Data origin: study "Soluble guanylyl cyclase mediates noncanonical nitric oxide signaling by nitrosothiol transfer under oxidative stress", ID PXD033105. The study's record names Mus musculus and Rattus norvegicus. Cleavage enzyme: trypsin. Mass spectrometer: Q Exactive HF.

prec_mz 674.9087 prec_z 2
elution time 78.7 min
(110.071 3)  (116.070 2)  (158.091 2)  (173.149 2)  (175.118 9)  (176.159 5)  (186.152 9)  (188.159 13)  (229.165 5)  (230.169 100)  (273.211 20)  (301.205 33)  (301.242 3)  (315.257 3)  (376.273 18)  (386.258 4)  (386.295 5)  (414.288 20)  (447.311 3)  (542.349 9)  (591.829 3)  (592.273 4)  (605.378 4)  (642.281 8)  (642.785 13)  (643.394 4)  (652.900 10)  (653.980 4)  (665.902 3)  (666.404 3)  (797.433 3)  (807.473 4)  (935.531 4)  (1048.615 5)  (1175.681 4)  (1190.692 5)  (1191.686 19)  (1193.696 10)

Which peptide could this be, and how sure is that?
1) [TMT6plex]-ALQTTGTAK[TMT6plex]: 99%

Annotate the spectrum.
230.17 (tag ion); 301.21 (b1); 273.21 (a1); 414.29 (b2); 376.27 (y1); 542.35 (b3); 386.30 (a2); 1048.62 (y8); 605.38 (y4); 643.39 (b4); 935.53 (y7); 807.47 (y6); 666.40 (prec-NH3++); 665.90 (prec-H2O++); 447.31 (y2)

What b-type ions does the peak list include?
b1, b2, b3 and b4.

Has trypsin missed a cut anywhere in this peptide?
No missed cleavages.

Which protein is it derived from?
Nuclear pore complex protein Nup98-Nup96 (Nup98, Q6PFD9, Mus musculus), residues 564 to 572; it is shared, with other genes numbering 1.

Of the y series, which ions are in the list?
y1, y2, y4, y6, y7 and y8.